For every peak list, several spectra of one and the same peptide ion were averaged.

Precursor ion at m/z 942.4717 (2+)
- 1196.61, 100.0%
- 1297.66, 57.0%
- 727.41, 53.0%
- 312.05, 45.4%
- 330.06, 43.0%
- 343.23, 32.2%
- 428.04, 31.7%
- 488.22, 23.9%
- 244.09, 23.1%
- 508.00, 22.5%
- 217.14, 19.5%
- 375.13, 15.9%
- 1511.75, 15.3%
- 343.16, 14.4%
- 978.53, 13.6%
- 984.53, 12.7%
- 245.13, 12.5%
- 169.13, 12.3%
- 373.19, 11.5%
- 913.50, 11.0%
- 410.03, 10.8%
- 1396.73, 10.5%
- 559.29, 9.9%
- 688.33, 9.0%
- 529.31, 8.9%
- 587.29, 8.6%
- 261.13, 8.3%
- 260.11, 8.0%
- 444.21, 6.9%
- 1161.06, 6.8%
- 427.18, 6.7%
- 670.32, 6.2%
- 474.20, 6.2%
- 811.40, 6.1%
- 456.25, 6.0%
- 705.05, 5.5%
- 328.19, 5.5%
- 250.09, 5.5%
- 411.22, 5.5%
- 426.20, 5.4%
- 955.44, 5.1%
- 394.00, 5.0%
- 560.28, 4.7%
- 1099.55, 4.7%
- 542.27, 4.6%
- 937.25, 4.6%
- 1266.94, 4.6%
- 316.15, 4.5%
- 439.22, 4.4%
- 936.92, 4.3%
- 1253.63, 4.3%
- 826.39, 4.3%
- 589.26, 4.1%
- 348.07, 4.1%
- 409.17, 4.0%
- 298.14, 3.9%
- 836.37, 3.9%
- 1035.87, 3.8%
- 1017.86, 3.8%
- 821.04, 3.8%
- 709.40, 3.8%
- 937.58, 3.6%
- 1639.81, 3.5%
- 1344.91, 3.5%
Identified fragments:
  343.23 y3 +PVK
  529.31 y4 +W
  727.41 y6 +PT
  913.50 y7 +W
  984.53 y8 +A
  1099.55 y9 +D
  1196.61 y10 +P
  1297.66 y11 +T
  1396.73 y12 +V
  1511.75 y13 +D
  1639.81 y14 +Q
  245.13 b2 +LM
  373.19 b3 +Q
  488.22 b4 +D
  587.29 b5 +V
  688.33 b6 +T
  709.40 y6-H2O
  811.40 y14-H2O++
  670.32 b6-H2O
  217.14 a2
  559.29 a5
  244.09 QD internal
  260.11 MQ internal
  298.14 DVT-H2O internal
  316.15 DVT internal
  343.16 QDV internal
  375.13 MQD internal
  444.21 QDVT internal
  474.20 MQDV internal
  560.28 a5 13C
What it could be: {"LMQDVTPDAWPTWPVK": "near certain, 99%"}
Elemental formula: C88H130N20O24S
Share of listed intensity explained: 62%
Bonds covered: 11 of 15
Order not fixed by the main ion series: L1-M2, P11-T12, P14-K16

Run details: The specimen is from Escherichia coli. Method used for fragmentation: HCD.